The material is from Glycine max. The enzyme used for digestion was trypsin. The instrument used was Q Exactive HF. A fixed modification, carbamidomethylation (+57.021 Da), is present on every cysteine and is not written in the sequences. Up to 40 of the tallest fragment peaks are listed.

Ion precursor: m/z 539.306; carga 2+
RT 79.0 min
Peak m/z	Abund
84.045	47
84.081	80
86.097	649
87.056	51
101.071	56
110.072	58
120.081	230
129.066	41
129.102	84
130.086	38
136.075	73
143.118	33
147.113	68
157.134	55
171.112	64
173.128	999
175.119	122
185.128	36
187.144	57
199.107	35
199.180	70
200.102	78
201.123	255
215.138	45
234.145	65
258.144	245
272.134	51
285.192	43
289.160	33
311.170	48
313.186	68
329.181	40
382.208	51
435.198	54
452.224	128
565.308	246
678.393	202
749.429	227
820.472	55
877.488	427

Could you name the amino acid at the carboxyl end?
Arginine, R.

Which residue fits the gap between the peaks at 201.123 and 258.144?
The peaks are 57.021 apart, matching glycine (G) with residue mass 57.021.

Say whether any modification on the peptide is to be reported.
Modifications to report: none.

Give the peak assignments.
- y1, 175.119
- y2, 289.160
- y3, 452.224
- y4, 565.308
- y5, 678.393
- y6, 749.429
- y7, 820.472
- y8, 877.488
- b2, 201.123
- b3, 258.144
- b4, 329.181
- y2-NH3, 272.134
- y3-NH3, 435.198
- b4-H2O, 311.170
- b5-H2O, 382.208
- a2, 173.128
- int. GA-CO, 101.071
- int. GA, 129.066
- int. LG-CO, 143.118
- int. AI-CO, 157.134
- int. LG, 171.112
- int. AI, 185.128
- int. GAA, 200.102
- int. LGAA, 313.186
- immonium L/I, 86.097
- immonium N, 87.056
- immonium Y, 136.075

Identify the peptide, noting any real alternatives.
- SLGAAIIYNR (prob. 99%)